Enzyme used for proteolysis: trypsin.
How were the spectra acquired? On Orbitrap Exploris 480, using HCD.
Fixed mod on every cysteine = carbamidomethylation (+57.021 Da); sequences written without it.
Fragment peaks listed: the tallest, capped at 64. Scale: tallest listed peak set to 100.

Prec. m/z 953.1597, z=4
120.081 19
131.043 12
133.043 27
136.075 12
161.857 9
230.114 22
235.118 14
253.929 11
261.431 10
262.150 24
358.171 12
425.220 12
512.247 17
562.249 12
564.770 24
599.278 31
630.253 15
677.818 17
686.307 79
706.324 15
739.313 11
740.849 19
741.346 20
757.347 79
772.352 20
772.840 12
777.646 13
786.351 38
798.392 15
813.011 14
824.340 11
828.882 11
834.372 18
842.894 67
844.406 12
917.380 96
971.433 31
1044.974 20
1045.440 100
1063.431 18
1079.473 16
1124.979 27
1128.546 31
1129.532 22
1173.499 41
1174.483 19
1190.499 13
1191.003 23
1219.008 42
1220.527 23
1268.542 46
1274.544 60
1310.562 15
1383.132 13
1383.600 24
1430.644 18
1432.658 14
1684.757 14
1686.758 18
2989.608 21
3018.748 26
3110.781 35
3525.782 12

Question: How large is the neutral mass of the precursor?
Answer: Multiplying (m/z − 1.00728) by 4 gives a neutral mass of 3808.610 Da.

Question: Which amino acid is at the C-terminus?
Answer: R, that is, arginine.

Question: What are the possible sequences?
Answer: {"PHHFHLSASNPEGCLPCFCMGVTQQCASSSYSR": 0.99}

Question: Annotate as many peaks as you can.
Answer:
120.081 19 F immonium
131.043 12 unknown
133.043 27 C(cam) immonium
136.075 12 Y immonium
161.857 9 unknown
230.114 22 int TQ
235.118 14 b2
253.929 11 unknown
261.431 10 unknown
262.150 24 y2
358.171 12 int TQQ
425.220 12 y3
512.247 17 y4
562.249 12 unknown
564.770 24 b10++
599.278 31 y5
630.253 15 unknown
677.818 17 b12++
686.307 79 y6
706.324 15 b13++
739.313 11 unknown
740.849 19 unknown
741.346 20 unknown
757.347 79 y7
772.352 20 unknown
772.840 12 y14-NH3++
777.646 13 unknown
786.351 38 b14++
798.392 15 unknown
813.011 14 b21+++
824.340 11 unknown
828.882 11 unknown
834.372 18 b15-NH3++
842.894 67 b15++
844.406 12 unknown
917.380 96 y8
971.433 31 b17++
1044.974 20 b18++
1045.440 100 y9
1063.431 18 y18++
1079.473 16 unknown
1124.979 27 b19++
1128.546 31 b10
1129.532 22 unknown
1173.499 41 y10
1174.483 19 unknown
1190.499 13 b20++
1191.003 23 y20-H2O++
1219.008 42 b21++
1220.527 23 unknown
1268.542 46 b22++
1274.544 60 y11
1310.562 15 b23-NH3++
1383.132 13 unknown
1383.600 24 unknown
1430.644 18 y13
1432.658 14 unknown
1684.757 14 b15
1686.758 18 unknown
2989.608 21 unknown
3018.748 26 unknown
3110.781 35 unknown
3525.782 12 unknown

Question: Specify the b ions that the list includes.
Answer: b2, b10, b12, b13, b14, b15, b17, b18, b19, b20, b21 and b22.

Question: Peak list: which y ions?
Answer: y2, y3, y4, y5, y6, y7, y8, y9, y10, y11, y13 and y18.

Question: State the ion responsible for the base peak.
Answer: m/z: 1045.440 | Ion: y9 | Description: the last 9 residues (QCASSSYSR), charge 1+

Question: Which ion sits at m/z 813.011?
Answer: Assignment for m/z 813.011: b21+++, i.e. the first 21 residues (PHHFHLSASNPEGCLPCFCMG), charge 3+.